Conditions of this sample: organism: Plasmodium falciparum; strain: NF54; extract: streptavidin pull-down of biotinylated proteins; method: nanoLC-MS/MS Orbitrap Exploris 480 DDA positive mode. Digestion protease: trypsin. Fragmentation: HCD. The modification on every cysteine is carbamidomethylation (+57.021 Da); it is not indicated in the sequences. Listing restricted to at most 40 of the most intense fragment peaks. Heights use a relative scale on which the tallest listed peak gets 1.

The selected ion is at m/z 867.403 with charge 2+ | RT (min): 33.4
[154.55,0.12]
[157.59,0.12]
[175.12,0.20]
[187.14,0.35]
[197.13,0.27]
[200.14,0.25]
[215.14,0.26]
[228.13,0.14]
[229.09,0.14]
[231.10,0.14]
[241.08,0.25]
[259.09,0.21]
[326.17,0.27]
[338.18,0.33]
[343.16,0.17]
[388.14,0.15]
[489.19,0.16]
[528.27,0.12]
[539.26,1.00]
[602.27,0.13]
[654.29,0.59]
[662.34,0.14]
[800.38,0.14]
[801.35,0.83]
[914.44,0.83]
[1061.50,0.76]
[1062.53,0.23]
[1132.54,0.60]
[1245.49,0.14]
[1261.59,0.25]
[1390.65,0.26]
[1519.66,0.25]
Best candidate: LTEEEAFLFN[+0.9840]SNYR
Match confidence: 95%
Chemical formula: C78H112N18O27; Calculated mass: 1732.7944 Da; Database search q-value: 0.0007; Neutral mass: 1732.791 Da; Stretches of unproven order: L1-T2, S11-N12
Annotation: y1 = 175.12, a2 = 187.14, b2-H2O = 197.13, b2 = 215.14, internal TE = 231.10, internal EE-H2O = 241.08, internal EE = 259.09, b3-H2O = 326.17, y2 = 338.18, internal EEE = 388.14, y4 = 539.26, b5 = 602.27, y5 = 654.29, y6 = 801.35, y7 = 914.44, y8 = 1061.50, b9-H2O = 1062.53, y9 = 1132.54, y10 = 1261.59, y11 = 1390.65, y12 = 1519.66